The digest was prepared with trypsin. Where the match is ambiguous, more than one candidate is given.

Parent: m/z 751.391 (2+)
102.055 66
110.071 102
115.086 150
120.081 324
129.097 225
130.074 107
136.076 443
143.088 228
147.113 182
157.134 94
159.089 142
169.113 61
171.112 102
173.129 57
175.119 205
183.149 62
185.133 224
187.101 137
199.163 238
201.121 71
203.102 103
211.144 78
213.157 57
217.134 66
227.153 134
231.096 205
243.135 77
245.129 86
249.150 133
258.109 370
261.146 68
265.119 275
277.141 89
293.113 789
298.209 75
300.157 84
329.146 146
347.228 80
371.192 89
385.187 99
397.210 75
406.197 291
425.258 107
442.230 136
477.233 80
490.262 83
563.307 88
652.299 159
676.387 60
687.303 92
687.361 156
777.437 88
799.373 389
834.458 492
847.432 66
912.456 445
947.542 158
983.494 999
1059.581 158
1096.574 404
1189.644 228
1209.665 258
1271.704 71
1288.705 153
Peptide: YELIALFNTFDR
Conf.: 0.99
PTMs: none
Molecular formula: C71H104N16O20
Theoretical neutral mass: 1500.7613 Da
Matched intensity: 44%
Bond coverage: 7 of 11
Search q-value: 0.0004
Order not fixed by the main ion series: Y1-E2, N8-D11
Annotation:
mz,ion
102.055,imm E
120.081,imm F
136.076,imm Y
175.119,y1
243.135,int(EL)
265.119,a2
293.113,b2
406.197,b3
652.299,y5
799.373,y6
912.456,y7
983.494,y8
1096.574,y9
1209.665,y10